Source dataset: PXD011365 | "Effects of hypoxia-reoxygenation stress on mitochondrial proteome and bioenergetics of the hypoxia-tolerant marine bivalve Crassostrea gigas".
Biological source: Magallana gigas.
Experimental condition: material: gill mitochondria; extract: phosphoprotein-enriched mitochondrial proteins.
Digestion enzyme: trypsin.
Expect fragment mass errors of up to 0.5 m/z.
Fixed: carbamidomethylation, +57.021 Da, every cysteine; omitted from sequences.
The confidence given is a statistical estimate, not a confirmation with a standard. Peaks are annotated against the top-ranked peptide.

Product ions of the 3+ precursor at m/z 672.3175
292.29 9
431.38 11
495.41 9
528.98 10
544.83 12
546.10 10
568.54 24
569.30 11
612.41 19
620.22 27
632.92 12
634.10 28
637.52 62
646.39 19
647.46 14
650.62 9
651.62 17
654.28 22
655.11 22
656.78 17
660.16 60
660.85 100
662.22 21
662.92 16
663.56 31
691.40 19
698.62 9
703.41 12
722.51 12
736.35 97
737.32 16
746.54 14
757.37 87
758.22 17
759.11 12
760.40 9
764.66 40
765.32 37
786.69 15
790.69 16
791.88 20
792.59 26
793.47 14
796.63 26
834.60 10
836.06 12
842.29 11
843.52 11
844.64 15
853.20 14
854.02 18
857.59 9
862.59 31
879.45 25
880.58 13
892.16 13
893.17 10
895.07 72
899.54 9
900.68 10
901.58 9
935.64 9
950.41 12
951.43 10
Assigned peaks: y4 620.22, y5 +A 691.40, y6 +T 792.59, y7 +S 879.45, y8 +A 950.41, y15^2 862.59, b2 +YK 292.29, b6 722.51, b11^2 612.41, b12^2 +T 662.92, b13^2 +A 698.62, y6 isotope 793.47, y7 isotope 880.58, y8 isotope 951.43
Top candidate: YKPAFDPDMASTAWTWK (confidence 99%)
Modifications: none
Elemental formula: C95H131N21O26S
Theoretical neutral mass: 2013.9295 Da
Matched intensity: 17%
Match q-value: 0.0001
Stretches of unproven order: Y1-K2, P3-D6, P7-M9, W14-K17